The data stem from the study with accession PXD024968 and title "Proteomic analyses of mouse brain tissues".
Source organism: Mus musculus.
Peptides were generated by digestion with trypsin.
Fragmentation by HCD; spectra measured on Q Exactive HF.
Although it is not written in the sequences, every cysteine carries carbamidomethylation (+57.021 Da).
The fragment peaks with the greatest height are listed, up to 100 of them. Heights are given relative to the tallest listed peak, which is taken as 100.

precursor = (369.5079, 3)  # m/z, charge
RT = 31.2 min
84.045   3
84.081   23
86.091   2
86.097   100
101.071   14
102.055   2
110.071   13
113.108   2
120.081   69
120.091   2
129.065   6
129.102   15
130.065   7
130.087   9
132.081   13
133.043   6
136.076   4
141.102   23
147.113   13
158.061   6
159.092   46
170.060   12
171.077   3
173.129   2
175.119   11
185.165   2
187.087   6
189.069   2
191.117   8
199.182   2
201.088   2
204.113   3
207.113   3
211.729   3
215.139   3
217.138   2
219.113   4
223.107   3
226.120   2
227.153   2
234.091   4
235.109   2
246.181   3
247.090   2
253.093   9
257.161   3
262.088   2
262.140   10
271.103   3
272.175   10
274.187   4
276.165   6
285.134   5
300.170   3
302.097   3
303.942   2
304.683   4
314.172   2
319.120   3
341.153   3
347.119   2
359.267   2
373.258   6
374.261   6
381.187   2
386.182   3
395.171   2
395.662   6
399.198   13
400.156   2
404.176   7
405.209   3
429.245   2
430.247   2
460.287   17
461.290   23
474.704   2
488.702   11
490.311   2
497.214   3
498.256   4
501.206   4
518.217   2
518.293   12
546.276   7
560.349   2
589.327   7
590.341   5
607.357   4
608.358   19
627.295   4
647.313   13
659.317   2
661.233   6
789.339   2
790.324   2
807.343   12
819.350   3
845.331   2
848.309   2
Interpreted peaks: 84.081 (Imm-K-NH3); 86.097 (Imm-L/I); 110.071 (Imm-H); 120.081 (Imm-F); 129.102 (y1-H2O); 130.087 (y1-NH3); 133.043 (Imm-C(cam)); 147.113 (y1); 159.092 (Imm-W); 253.093 (internal-HD); 262.140 (y2); 272.175 (a2); 285.134 (internal-FH); 300.170 (b2); 319.120 (internal-WC-CO); 347.119 (internal-WC); 381.187 (y3-H2O); 386.182 (internal-TFH); 395.171 (y6-H2O++); 395.662 (y6-NH3++); 399.198 (y3); 404.176 (y6++); 488.702 (y7-NH3++); 497.214 (y7++); 501.206 (internal-TFHD); 647.313 (y5); 789.339 (y6-H2O); 790.324 (y6-NH3); 807.343 (y6)
Rank 1: LWCTFHDK
Match confidence: 99%
Modified residues: only the fixed ones; Matched intensity: 54%; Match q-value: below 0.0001; Protein match: Aldo-keto reductase family 1 member B1 (Akr1b1, P45376); Residues: 79-86; Taxon: Mus musculus